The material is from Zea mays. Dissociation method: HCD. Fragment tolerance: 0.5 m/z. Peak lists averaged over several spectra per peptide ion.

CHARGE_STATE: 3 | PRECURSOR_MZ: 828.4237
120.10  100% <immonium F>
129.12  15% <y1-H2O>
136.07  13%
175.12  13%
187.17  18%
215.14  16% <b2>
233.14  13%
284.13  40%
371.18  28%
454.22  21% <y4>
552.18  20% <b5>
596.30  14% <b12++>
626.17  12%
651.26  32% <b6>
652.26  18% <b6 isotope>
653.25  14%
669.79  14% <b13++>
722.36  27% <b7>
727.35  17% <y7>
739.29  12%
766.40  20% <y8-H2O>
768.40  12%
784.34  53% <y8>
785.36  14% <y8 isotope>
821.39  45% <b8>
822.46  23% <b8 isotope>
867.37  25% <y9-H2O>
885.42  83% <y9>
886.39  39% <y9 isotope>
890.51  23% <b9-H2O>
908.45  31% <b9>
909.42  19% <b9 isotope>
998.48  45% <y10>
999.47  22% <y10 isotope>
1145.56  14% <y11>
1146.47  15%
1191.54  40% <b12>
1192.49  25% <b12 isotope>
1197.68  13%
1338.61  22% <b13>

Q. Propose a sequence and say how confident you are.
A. {"DVVTHVAVSPADFFITGSADGHLK": "99%"}

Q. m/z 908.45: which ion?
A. The peak at m/z 908.45 is b9: the first 9 residues (DVVTHVAVS), charge 1+.